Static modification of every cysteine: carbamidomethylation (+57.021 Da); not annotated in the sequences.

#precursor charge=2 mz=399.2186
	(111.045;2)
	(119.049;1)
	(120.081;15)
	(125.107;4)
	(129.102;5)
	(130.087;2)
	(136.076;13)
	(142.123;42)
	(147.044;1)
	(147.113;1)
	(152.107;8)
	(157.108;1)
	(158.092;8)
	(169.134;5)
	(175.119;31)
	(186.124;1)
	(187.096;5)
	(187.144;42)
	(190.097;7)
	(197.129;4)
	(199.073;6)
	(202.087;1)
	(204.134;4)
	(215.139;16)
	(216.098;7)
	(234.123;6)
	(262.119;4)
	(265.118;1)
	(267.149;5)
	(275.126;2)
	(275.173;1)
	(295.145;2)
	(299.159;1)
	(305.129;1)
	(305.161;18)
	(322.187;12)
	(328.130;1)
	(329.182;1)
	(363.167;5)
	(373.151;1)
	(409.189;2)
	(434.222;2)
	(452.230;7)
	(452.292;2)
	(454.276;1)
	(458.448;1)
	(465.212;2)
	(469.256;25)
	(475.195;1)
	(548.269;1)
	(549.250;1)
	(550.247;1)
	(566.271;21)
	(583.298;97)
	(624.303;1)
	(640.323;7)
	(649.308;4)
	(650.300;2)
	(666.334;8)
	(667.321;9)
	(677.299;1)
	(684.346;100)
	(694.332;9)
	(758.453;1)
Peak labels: 175.119 (y1), 322.187 (y2), 469.256 (y3), 583.298 (y4), 684.346 (y5), 215.139 (b2), 329.182 (b3), 157.108 (y1-H2O), 158.092 (y1-NH3), 305.161 (y2-NH3), 452.230 (y3-NH3), 566.271 (y4-NH3), 666.334 (y5-H2O), 667.321 (y5-NH3), 197.129 (b2-H2O), 187.144 (a2), 216.098 (internal TN), 234.123 (internal NF-CO), 262.119 (internal NF), 267.149 (internal FF-CO), 295.145 (internal FF), 363.167 (internal TNF), 409.189 (internal NFF), 120.081 (imm. F)
Peptide call: ITNFFR
Assignment confidence: 99%
Modifications: none | Monoisotopic mass: 796.4232 Da | Mass error: -0.7 ppm | Protein: Caspase-3 (CASP3, P42574) | Stretches of unproven order: none

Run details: Species: Homo sapiens. The digesting enzyme was trypsin. Fragment ions were generated by HCD.